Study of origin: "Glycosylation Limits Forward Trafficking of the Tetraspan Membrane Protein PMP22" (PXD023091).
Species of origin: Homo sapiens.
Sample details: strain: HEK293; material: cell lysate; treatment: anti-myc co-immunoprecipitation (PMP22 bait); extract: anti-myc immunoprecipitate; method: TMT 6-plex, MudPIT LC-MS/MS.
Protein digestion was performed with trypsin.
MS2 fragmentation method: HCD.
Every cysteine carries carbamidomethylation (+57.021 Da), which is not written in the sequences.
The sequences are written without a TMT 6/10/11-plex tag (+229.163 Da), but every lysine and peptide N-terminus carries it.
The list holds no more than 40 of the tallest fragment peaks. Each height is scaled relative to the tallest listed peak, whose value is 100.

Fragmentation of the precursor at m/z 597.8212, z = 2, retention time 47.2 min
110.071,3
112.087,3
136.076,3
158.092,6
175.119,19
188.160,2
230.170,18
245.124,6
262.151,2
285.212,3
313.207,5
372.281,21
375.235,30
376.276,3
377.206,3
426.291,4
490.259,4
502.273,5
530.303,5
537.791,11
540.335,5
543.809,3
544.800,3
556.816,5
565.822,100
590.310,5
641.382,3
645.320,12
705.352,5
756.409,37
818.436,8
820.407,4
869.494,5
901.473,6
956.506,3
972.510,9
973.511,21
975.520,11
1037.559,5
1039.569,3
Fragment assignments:
ion	m/z
y1	175.119
y2	262.151
y3	375.235
y4	490.259
y6	705.352
y7	818.436
b1	377.206
b5	820.407
y1-17	158.092
y2-17	245.124
b2-64	426.291
b3-64	540.335
b4-64	641.382
b5-64	756.409
b6-64	869.494
prec-64(2+)	565.822
imm(R-17)	112.087
intact tag	230.170
First choice: M[+15.9949]INTDLSR
Confidence: 99%
PTMs: oxidation on M1
Calculated mass: 1193.6277 Da
Mass error: +0.1 ppm
From protein: Large ribosomal subunit protein uL4 (RPL4, P36578)
Protein's organism: Homo sapiens
Observed mass: 1193.628 Da